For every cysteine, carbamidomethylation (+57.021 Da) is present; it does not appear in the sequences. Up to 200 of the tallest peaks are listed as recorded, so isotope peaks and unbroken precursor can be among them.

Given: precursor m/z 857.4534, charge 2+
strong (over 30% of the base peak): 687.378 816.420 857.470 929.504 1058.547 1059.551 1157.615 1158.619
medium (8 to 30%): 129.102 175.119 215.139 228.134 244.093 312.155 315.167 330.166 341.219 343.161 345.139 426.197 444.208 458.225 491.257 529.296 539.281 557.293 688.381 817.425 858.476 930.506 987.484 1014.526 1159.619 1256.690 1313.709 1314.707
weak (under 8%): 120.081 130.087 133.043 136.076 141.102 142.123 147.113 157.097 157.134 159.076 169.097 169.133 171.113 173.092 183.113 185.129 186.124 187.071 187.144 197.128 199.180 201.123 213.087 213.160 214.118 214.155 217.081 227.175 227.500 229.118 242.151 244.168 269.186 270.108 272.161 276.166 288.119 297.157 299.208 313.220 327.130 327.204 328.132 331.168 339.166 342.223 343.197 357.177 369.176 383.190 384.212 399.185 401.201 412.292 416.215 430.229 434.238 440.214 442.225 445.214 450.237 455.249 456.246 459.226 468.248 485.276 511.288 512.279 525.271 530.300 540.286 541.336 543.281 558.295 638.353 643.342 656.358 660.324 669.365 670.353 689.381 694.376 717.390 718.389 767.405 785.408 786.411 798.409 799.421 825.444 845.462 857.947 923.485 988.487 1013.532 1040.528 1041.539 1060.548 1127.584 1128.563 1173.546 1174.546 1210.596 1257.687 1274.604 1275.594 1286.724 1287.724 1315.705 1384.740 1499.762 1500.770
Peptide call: LTDAGVVELEPVGGTTR (prob. 0.99)
Calculated mass: 1712.8945 Da
Precursor mass error: -1.3 ppm
Cleavages seen: 13 of 16
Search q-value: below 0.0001
Protein match: Lipoprotein (MXAN_6922, Q1CX37)
Position in protein: 169-185
Measured neutral mass: 1712.892 Da
Order not fixed by the main ion series: L1-T2, P11-V12, G14-T15
Matched peaks: 129.102 (internal GV-CO) | 157.097 (internal GV) | 159.076 (internal GT) | 175.119 (y1+) | 187.071 (internal DA) | 187.144 (a2+) | 197.128 (b2-H2O+) | 201.123 (internal VE-CO) | 214.118 (internal VGG) | 215.139 (b2+) | 217.081 (internal TD) | 228.134 (internal AGV) | 229.118 (internal VE) | 244.093 (internal DAG) | 270.108 (internal TDA-H2O) | 276.166 (y2+) | 288.119 (internal TDA) | 312.155 (b3-H2O+) | 315.167 (internal VGGT) | 327.204 (internal AGVV) | 330.166 (b3+) | 331.168 (b3+ isotope) | 343.161 (internal DAGV) | 345.139 (internal TDAG) | 383.190 (b4-H2O+) | 401.201 (b4+) | 430.229 (a5+) | 434.238 (y4+) | 440.214 (b5-H2O+) | 456.246 (y9-H2O++) | 458.225 (b5+) | 459.226 (b5+ isotope) | 491.257 (y5+) | 529.296 (a6+) | 530.300 (a6+ isotope) | 539.281 (b6-H2O+) | 540.286 (b6-H2O+ isotope) | 557.293 (b6+) | 558.295 (b6+ isotope) | 638.353 (b7-H2O+) | 656.358 (b7+) | 669.365 (y7-H2O+) | 670.353 (y7-NH3+) | 687.378 (y7+) | 688.381 (y7+ isotope) | 689.381 (y7+ 2nd isotope) | 785.408 (b8+) | 786.411 (b8+ isotope) | 798.409 (y8-H2O+) | 816.420 (y8+) | 817.425 (y8+ isotope) | 929.504 (y9+) | 930.506 (y9+ isotope) | 1040.528 (y10-H2O+) | 1041.539 (y10-H2O+ isotope) | 1058.547 (y10+) | 1059.551 (y10+ isotope) | 1060.548 (y10+ 2nd isotope) | 1157.615 (y11+) | 1158.619 (y11+ isotope) | 1159.619 (y11+ 2nd isotope) | 1256.690 (y12+) | 1257.687 (y12+ isotope) | 1313.709 (y13+) | 1314.707 (y13+ isotope) | 1315.705 (y13+ 2nd isotope) | 1384.740 (y14+) | 1499.762 (y15+) | 1500.770 (y15+ isotope)

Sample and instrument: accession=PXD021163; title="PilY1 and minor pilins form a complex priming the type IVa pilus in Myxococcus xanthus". Source organism: Myxococcus xanthus DK 1622. Enzymatic digestion was performed using trypsin. Run on Q Exactive.